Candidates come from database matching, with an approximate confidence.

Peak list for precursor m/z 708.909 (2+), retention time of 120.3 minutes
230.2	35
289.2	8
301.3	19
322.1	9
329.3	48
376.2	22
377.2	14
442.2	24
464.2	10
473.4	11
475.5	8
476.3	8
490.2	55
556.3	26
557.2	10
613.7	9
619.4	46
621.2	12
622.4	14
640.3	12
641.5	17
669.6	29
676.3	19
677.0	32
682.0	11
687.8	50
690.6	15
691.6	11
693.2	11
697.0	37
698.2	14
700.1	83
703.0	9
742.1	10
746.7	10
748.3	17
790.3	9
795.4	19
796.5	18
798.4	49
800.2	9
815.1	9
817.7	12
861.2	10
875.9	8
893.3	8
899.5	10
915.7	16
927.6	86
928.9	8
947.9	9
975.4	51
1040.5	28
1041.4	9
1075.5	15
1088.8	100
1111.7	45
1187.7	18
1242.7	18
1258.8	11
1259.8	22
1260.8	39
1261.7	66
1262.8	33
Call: [TMT6plex]-VLNLEEIAMR
Posterior probability: 99%
Chemical formula: C59[13C]4H110N15[15N]O18S; Calculated monoisotopic mass: 1415.8009 Da; Share of listed intensity explained: 52%; Source protein: Methionyl-tRNA synthetase (PAPYR_8011, A0ABQ8UIQ8); Position in protein: 83-92; Neutral mass: 1415.803 Da; Cleavage: one end was not made by the enzyme; Residues whose order the peaks leave open: none
Peak identities:
230.2	35 "n/a"
289.2	8 "y2-NH3"
301.3	19 "a1"
322.1	9 "n/a"
329.3	48 "b1"
376.2	22 "n/a"
377.2	14 "n/a"
442.2	24 "b2"
464.2	10 "n/a"
473.4	11 "y4-NH3"
475.5	8 "n/a"
476.3	8 "n/a"
490.2	55 "y4"
556.3	26 "b3"
557.2	10 "b3 13C"
613.7	9 "n/a"
619.4	46 "y5"
621.2	12 "n/a"
622.4	14 "n/a"
640.3	12 "n/a"
641.5	17 "a4"
669.6	29 "b4"
676.3	19 "n/a"
677.0	32 "n/a"
682.0	11 "n/a"
687.8	50 "n/a"
690.6	15 "n/a"
691.6	11 "n/a"
693.2	11 "n/a"
697.0	37 "n/a"
698.2	14 "n/a"
700.1	83 "prec-H2O^2"
703.0	9 "n/a"
742.1	10 "n/a"
746.7	10 "n/a"
748.3	17 "y6"
790.3	9 "n/a"
795.4	19 "n/a"
796.5	18 "n/a"
798.4	49 "b5"
800.2	9 "n/a"
815.1	9 "n/a"
817.7	12 "n/a"
861.2	10 "y7"
875.9	8 "n/a"
893.3	8 "n/a"
899.5	10 "n/a"
915.7	16 "n/a"
927.6	86 "b6"
928.9	8 "n/a"
947.9	9 "n/a"
975.4	51 "y8"
1040.5	28 "b7"
1041.4	9 "b7 13C"
1075.5	15 "n/a"
1088.8	100 "y9"
1111.7	45 "b8"
1187.7	18 "n/a"
1242.7	18 "b9"
1258.8	11 "n/a"
1259.8	22 "n/a"
1260.8	39 "n/a"
1261.7	66 "n/a"
1262.8	33 "n/a"

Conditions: Sample organism: Paratrimastix pyriformis. The sample: material: cells; tmt channels: differential centrifugation subcellular fractions (LOPIT). The digestion used trypsin. Spectra from Orbitrap Fusion, fragmentation method CID. MS2 resolution: low (0.5 m/z tolerance).